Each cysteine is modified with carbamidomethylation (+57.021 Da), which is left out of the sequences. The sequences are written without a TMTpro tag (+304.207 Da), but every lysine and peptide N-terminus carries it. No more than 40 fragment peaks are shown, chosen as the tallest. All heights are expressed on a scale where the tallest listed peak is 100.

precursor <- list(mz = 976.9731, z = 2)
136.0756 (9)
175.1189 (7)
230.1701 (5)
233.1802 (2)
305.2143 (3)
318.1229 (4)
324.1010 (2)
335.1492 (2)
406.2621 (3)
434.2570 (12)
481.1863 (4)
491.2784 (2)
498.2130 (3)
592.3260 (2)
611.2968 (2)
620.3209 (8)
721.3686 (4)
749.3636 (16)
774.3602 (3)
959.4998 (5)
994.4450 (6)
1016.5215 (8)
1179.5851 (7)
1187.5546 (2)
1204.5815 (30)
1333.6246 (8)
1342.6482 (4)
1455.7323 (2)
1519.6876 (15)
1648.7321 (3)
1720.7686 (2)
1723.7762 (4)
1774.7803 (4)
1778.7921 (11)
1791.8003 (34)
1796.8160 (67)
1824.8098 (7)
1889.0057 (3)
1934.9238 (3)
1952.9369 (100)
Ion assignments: 1952.9369 [p] | 1204.5815 [y9] | 749.3636 [b4] | 1519.6876 [y12] | 434.2570 [b1] | 136.0756 [immonium Y] | 1333.6246 [y10] | 1016.5215 [b7] | 620.3209 [b3] | 175.1189 [y1] | 1179.5851 [b8] | 994.4450 [y7] | 959.4998 [b6] | 481.1863 [y3-NH3] | 1342.6482 [b9] | 318.1229 [y2-NH3] | 721.3686 [a4] | 305.2143 [tag ion] | 774.3602 [y5] | 498.2130 [y3] | 406.2621 [a1] | 611.2968 [y4] | 1455.7323 [b10] | 592.3260 [a3] | 1187.5546 [y9-NH3] | 335.1492 [y2] | 324.1010 [internal YC] | 491.2784 [b2]
Assignment: EGEEPLGYYIYCR
Match probability: 99%
Other possibilities: none
Theoretical neutral mass: 1951.9311 Da
Mass error: +0.3 ppm
Share of listed intensity explained: 65%
Cleavages seen: 11 of 12
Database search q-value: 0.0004
Protein: Myomesin-3 (MYOM3, A0A9F2N3M7)
Location: 609-621
Residues whose order the peaks leave open: P5-L6

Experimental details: This one is from Python bivittatus. Sample conditions: material: heart ventricle tissue; mixed: pooled feeding timepoints (TMT multiplex). The proteins underwent trypsin digestion. Data acquired on Q Exactive HF-X. Peaks come from MaxQuant's processed lists, in which most multiply charged fragments are given as 1+.